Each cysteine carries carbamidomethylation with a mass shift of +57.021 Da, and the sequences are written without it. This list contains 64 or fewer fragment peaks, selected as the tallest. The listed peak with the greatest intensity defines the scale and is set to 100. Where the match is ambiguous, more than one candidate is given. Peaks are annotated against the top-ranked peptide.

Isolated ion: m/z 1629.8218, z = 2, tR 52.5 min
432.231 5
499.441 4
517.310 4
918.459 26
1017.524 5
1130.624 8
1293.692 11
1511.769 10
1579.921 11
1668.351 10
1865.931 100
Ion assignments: 918.459 = y9, 1017.524 = y10 +V, 1130.624 = y11 +L, 1293.692 = y12 +Y, 1511.769 = y14 +AF, 1865.931 = y17 +PEQ, 432.231 = b4
Call: GFNLILSGEFDSLPEQAFYLVGNIDEATAK (0.60); alternatively something unlisted (0.40)
Measured neutral mass: 3257.629 Da

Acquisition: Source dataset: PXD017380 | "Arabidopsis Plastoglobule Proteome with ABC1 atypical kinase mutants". Sample from Arabidopsis thaliana. The sample: strain: Col-0; time: 2.5 weeks growth; medium: soil, 16 hour photoperiod. Peptides were produced with trypsin as the protease. Acquisition instrument: Q Exactive.